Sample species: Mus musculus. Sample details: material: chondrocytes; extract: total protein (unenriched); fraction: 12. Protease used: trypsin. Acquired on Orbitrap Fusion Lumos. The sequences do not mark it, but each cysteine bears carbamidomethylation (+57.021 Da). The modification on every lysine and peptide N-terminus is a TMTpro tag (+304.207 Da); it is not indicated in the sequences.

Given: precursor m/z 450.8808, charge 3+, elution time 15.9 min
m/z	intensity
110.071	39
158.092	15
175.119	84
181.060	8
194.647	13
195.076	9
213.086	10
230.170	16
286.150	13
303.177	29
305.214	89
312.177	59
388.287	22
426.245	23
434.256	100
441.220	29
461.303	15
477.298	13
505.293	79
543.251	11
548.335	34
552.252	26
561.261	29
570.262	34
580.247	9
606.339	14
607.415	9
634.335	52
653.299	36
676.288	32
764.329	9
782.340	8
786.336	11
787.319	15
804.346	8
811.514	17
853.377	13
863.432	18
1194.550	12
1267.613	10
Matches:
1) EAEM[Oxidation]EEHR (0.99)
Precursor mass error: -0.0 ppm; Intensity explained: 64%; Source protein: Eukaryotic translation initiation factor 4 gamma 1 (Eif4g1, Q6NZJ6); Position in protein: 1012-1019; Protein's organism: Mus musculus; Precursor neutral mass: 1349.621 Da
Ions assigned: 110.071 imm. H | 158.092 y1-NH3 | 175.119 y1 | 305.214 tag ion | 312.177 y2 | 434.256 b1 | 441.220 y3 | 477.298 a2 | 505.293 b2 | 552.252 y4-H2O | 570.262 y4 | 606.339 a3 | 634.335 b3 | 653.299 y5-CH4SO | 782.340 y6-CH4SO | 853.377 y7-CH4SO